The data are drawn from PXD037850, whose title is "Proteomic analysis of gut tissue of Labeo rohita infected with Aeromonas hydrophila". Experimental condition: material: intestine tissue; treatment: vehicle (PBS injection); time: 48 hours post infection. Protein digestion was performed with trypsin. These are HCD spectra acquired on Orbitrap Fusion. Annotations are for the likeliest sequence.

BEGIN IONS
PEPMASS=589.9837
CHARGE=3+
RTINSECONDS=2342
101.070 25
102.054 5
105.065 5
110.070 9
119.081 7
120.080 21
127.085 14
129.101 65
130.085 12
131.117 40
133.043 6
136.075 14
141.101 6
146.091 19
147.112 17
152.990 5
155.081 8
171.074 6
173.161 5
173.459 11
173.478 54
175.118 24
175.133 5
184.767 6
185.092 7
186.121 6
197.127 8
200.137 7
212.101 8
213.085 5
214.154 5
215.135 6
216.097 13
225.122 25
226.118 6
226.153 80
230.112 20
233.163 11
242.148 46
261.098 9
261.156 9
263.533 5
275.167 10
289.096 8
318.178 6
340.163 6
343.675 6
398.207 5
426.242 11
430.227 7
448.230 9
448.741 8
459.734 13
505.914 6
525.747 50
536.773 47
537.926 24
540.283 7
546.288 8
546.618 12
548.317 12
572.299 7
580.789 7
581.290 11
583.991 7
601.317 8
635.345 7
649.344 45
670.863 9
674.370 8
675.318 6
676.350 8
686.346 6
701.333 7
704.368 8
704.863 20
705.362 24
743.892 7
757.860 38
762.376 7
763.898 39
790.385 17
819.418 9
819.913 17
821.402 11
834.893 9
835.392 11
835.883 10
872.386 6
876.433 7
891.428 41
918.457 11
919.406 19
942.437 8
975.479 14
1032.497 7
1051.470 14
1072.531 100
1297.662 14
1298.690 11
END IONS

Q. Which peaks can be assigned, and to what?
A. y1 175.118, y4 548.317, y5 635.345, y5^2 318.178, y7 821.402, y8 918.457, y8^2 459.734, y9 975.479, y10 1072.531, y10^2 536.773, y12 1297.662, y12^2 649.344, y14^2 763.898, b2 242.148, y13-H2O^2 704.368, y13-NH3^2 704.863, y15-NH3^2 819.418, b2-NH3 225.122, a2 214.154, internal-GPG 212.101, internal-PGESPL 581.290, imm Q 101.070, imm E 102.054, imm Y 136.075, y13-NH3^2 isotope 705.362, y15-NH3^2 isotope 819.913

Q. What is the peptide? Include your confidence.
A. LQTQPKPGPGESPLYR - 99%